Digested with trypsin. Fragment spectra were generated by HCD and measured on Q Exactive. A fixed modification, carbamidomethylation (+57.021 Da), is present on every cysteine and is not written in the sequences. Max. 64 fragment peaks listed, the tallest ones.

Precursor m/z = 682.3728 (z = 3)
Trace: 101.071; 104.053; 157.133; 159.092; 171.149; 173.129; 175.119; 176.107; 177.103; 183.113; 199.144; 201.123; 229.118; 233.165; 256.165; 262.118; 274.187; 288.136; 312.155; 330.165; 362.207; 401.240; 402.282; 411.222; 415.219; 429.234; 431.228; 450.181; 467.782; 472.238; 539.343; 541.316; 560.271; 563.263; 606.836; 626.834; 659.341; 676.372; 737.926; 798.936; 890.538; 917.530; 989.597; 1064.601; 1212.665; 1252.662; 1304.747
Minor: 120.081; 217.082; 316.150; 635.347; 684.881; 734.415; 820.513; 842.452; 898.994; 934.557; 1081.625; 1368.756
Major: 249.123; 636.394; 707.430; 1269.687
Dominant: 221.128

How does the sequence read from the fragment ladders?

Neutral precursor mass: 2044.097 Da, from m/z 682.3728 at charge 3+.

y ladder (C-terminus first), start = water + proton (19.018):
y1 175.119: +156.101 = R
y2 274.187: +99.068 = V
y3 402.282: +128.095 = K
y4 539.343: +137.061 = H
y5 636.394: +97.051 = P
y6 707.430: +71.036 = A
y7 820.513: +113.083 = L/I
y8 934.557: +114.044 = N
y9 1081.625: +147.068 = F
y10 1212.665: +131.040 = M
y11 1269.687: +57.022 = G
y12 1368.756: +99.069 = V
The whole peptide (MH+) lies 676.35 above the last y ion, matching unidentified residues

b series, reading in from the N-terminus, initial value a proton (1.007):
b2 249.123: +248.116 = a gap consistent with F + T
b3 362.207: +113.084 = L/I

b 362.207 plus y 1368.756 differs from the neutral mass plus two protons by 315.15 = unidentified residues

So far the sequence reads [248.116]L[315.15]VGMFNLAPHKVR, with masses in place of the unread parts. L stands for leucine or isoleucine, which have the same mass.

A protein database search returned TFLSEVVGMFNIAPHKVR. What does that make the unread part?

TF weighs 248.116, for the gap of 248.116.
SEV weighs 315.143, for the gap of 315.15.
The whole peptide comes to 2044.093 Da, against 2044.097 measured.

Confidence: near certain
Labelled peaks:
221.128: a(2)
249.123: b(2)
636.394: y(5)
707.430: y(6)
1269.687: y(11)
1081.625: y(9)
934.557: y(8)
684.881: y(12)++
635.347: y(11)++
842.452: y(15)++
316.150: int SEV
120.081: immonium F
1368.756: y(12)
898.994: y(16)++
820.513: y(7)
217.082: int SE
734.415: y(13)++
175.119: y(1)
201.123: int LS
312.155: int LSE-H2O
1212.665: y(10)
541.316: y(9)++
362.207: b(3)
330.165: int LSE
429.234: int LSEV
274.187: y(2)
798.936: y(14)++
402.282: y(3)
606.836: y(10)++
1252.662: y(11)-NH3
262.118: int FN
171.149: int VV-CO
173.129: int LS-CO
256.165: int VVG
183.113: int LS-H2O
104.053: immonium M
626.834: y(11)-NH3++
1064.601: y(9)-NH3
560.271: b(5)-H2O
415.219: int SEVV
917.530: y(8)-NH3
467.782: y(8)++
229.118: int EV
199.144: int VV
431.228: b(4)-H2O
288.136: int VGM
450.181: int GMFN
676.372: precursor-H2O+++
659.341: b(6)-H2O
539.343: y(4)